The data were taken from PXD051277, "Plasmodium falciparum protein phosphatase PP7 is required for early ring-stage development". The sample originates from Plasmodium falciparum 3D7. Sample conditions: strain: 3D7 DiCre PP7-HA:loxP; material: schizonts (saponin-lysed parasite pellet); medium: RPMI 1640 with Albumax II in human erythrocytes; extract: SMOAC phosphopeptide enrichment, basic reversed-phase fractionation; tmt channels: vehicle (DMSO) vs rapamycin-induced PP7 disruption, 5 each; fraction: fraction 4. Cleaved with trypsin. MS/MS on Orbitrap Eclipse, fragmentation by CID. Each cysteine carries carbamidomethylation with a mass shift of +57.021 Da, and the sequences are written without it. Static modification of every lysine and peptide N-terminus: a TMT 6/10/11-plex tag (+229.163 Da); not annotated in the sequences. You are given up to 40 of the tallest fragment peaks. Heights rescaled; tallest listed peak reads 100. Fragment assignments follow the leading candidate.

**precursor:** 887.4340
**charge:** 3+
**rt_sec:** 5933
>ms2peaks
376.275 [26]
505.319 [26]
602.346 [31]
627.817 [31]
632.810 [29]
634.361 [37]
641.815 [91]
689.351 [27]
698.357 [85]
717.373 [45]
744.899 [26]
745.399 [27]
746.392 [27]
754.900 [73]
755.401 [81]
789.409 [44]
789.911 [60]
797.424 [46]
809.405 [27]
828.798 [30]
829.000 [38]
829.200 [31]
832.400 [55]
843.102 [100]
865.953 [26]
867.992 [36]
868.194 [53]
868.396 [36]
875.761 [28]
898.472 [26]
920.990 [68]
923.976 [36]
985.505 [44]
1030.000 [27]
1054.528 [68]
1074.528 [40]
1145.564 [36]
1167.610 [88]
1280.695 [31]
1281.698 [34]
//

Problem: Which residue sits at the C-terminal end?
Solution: K, lysine.

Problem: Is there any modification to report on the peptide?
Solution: Yes, the peptide carries phosphorylation on S12.

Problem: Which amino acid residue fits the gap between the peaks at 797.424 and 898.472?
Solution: For a gap of 101.048, the match is threonine (T), with residue mass 101.048.

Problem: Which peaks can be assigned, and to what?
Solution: 376.275 y1, 505.319 y2, 602.346 b3, 632.810 b9-H2O²⁺, 634.361 y3, 641.815 b9²⁺, 689.351 b10-H2O²⁺, 698.357 b10²⁺, 717.373 b4, 744.899 y11-H3PO4²⁺, 745.399 y11-H3PO4²⁺+i, 746.392 b11-NH3²⁺, 754.900 b11²⁺, 755.401 b11²⁺+i, 789.409 b12-H3PO4²⁺, 789.911 b12-H3PO4²⁺+i, 797.424 y4, 832.400 b5, 898.472 y5, 985.505 y6, 1054.528 y7-H3PO4, 1074.528 b7, 1145.564 b8, 1167.610 y8-H3PO4, 1280.695 y9-H3PO4, 1281.698 y9-H3PO4+i

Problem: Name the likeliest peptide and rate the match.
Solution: RTDDDIEAHLLS[+79.9663]STYEEK
Est. probability: 0.99